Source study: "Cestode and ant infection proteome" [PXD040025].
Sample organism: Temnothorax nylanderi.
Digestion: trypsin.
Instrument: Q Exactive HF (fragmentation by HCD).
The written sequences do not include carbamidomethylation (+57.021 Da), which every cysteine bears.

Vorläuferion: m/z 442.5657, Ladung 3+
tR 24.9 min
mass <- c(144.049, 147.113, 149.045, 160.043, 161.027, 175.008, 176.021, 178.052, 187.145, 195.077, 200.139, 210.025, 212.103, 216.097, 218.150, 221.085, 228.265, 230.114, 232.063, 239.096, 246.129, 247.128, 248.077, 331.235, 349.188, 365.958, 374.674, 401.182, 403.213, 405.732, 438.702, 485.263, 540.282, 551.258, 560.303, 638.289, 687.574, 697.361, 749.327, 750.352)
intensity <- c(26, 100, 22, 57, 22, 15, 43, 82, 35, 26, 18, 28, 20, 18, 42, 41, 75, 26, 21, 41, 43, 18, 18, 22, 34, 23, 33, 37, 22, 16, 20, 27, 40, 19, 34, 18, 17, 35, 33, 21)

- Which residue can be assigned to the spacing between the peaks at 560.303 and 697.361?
  Gap of 137.058 observed, consistent with residue mass 137.059 for histidine (H).

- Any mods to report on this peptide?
  No, nothing to report.

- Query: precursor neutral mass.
  (m/z − 1.00728) × 3 = 1324.675 Da.

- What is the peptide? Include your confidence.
  TQQSALHNDIAK (prob. 0.99)

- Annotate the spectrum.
  147.11  y1
200.14  y2-H2O
212.10  b2-H2O
218.15  y2
230.11  b2
331.24  y3
349.19  y6^2+
405.73  y7^2+
540.28  y10-NH3^2+
560.30  y5
697.36  y6

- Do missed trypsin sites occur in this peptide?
  No.

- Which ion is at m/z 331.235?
  The signal at m/z 331.235 is annotated y3: the last 3 residues (IAK), charge 1+.

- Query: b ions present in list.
  b2.

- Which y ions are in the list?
  y1, y2, y3, y5, y6 and y7.